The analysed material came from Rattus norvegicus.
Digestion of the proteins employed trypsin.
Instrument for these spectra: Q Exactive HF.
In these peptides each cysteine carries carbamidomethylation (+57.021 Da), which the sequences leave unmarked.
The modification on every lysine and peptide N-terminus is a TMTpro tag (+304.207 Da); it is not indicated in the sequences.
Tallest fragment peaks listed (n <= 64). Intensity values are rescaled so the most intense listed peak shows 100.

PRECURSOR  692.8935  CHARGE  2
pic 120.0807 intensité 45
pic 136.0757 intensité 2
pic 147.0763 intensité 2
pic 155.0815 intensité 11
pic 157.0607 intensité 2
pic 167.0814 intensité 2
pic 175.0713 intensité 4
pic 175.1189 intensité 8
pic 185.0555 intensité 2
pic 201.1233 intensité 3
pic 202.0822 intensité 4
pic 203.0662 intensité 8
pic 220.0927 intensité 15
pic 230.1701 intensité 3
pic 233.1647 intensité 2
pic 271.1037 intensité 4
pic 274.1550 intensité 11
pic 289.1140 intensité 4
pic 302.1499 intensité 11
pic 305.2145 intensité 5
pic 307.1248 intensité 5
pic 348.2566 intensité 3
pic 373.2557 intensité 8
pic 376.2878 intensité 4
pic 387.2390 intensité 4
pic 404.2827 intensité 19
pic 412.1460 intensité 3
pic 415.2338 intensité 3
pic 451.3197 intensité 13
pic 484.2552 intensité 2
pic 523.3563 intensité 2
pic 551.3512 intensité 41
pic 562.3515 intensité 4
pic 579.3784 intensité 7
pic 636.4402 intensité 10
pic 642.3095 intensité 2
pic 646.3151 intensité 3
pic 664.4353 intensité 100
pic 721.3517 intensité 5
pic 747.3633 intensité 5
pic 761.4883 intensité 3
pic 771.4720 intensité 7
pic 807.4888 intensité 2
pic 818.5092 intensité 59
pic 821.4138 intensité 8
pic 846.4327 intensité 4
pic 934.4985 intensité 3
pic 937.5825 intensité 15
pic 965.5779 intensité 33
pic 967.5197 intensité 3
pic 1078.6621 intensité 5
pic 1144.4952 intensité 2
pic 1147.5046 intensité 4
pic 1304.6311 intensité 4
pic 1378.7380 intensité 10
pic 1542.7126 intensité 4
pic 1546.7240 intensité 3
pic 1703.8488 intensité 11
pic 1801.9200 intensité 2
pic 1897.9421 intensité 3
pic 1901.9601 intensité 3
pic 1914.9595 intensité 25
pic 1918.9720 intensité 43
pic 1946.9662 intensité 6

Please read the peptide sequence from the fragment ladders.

The precursor has m/z 692.8935 and charge 2+, which gives a neutral mass of 1383.772 Da.

Reading from the C-terminal end, the y series starts at water plus a proton (19.018):
y2 220.0927: +201.0749 = a gap (could be N + S, in either order)
y3 307.1248: +87.0321 = S
y(n) 721.3517: +414.2269 = an unassigned stretch
From the last y ion up to MH+: 663.43 = an unassigned stretch

b ions in order from the N-terminus, measured from a proton (1.007):
b1 404.2827: +403.2754 = V with the terminal +304.21
b2 551.3512: +147.0685 = F
b3 664.4353: +113.0841 = L/I
b4 761.4883: +97.0530 = P
b5 818.5092: +57.0209 = G
b6 965.5779: +147.0687 = F
b7 1078.6621: +113.0842 = L/I
The last b ion falls 288.11 short of MH+ minus water, which corresponds to a gap (could be C(+57.02) + Q, in either order)

So far the sequence reads VFLPGFLS[gap 201.0749], with masses in place of the unread parts. Leu and Ile weigh the same, so both are written L.

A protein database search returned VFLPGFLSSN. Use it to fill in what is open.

- SN: calculated 201.075, observed 201.0749
The whole peptide comes to 1383.772 Da, against 1383.772 measured.

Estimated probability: 0.99
Ions assigned: y2 220.0927 | y3 307.1248 | y7 721.3517 | b1 404.2827 | b2 551.3512 | b3 664.4353 | b4 761.4883 | b5 818.5092 | b6 965.5779 | b7 1078.6621 | y2-H2O 202.0822 | y2-NH3 203.0662 | y3-H2O 289.1140 | a1 376.2878 | a2 523.3563 | a3 636.4402 | a6 937.5825 | internal SS-CO 147.0763 | internal PG 155.0815 | internal SS-H2O 157.0607 | internal SS 175.0713 | internal LS 201.1233 | internal PGF 302.1499 | internal FLPG 415.2338 | immonium F 120.0807 | whole tag 305.2145